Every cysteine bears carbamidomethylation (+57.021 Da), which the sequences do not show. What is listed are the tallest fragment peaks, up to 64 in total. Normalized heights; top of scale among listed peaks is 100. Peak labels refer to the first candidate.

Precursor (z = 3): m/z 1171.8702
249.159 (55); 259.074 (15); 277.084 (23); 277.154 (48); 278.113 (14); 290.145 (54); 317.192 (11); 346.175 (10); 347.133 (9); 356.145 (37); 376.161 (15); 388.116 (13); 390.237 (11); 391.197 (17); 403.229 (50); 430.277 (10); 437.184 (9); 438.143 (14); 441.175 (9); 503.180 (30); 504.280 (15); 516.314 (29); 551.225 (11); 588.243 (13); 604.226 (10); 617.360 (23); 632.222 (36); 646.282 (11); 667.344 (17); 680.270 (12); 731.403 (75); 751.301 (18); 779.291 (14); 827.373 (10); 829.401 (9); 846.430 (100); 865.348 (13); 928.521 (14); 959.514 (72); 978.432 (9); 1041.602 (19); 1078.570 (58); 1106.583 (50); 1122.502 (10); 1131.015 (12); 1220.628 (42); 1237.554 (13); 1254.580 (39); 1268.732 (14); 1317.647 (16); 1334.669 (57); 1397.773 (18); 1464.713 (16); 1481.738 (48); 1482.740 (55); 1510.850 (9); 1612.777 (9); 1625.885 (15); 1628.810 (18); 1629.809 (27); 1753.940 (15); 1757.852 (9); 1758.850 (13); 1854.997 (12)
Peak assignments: 290.145 (y(2) +DR) | 403.229 (y(3) +L) | 516.314 (y(4) +L) | 617.360 (y(5) +T) | 731.403 (y(6) +N) | 846.430 (y(7) +D) | 959.514 (y(8) +I) | 1106.583 (y(9) +F) | 1220.628 (y(10) +N) | 1334.669 (y(11) +N) | 1481.738 (y(12) +F) | 1628.810 (y(13) +F) | 1757.852 (y(14) +E) | 277.154 (b(2) +YI) | 390.237 (b(3) +I) | 504.280 (b(4) +N) | 667.344 (b(5) +Y) | 827.373 (b(6) +C) | 1254.580 (b(10)) | 829.401 (y(7)-NH3) | 1317.647 (y(11)-NH3) | 1464.713 (y(12)-NH3) | 1237.554 (b(10)-NH3) | 249.159 (a(2)) | 259.074 (int EM(ox)-H2O) | 277.084 (int EM(ox)) | 278.113 (int NY) | 356.145 (int PEE) | 376.161 (int FNN) | 391.197 (int INY) | 437.184 (int YCL) | 438.143 (int NYC) | 503.180 (int PEEM(ox)) | 551.225 (int INYC) | 632.222 (int PEEM(ox)E) | 779.291 (int PEEM(ox)EF) | 1482.740 (y(12)+i) | 1629.809 (y(13)+i) | 1758.850 (y(14)+i)
ID: YIINYCLENAPEEM(ox)EFFNNFIDNTLLDR (confident, 99%)
Mods: oxidation on M14; Calculated mass: 3512.5905 Da; Error: -0.5 ppm; Matched intensity: 77%; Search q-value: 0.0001; Protein: Asparagine--tRNA ligase (asnS, A3DBI2); Location: 270-297; Taxon: Acetivibrio thermocellus

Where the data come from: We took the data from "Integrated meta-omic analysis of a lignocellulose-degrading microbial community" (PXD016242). The sample: organism: SEM1b microbial consortium (Ruminiclostridium thermocellum, Coprothermobacter proteolyticus, Methanothermobacter thermautotrophicus and others); material: cells from culture; medium: spruce cellulose medium; time: 18 h. The peptides result from digestion with trypsin. The peptide ions were fragmented by HCD; the mass spectrometer was Q Exactive.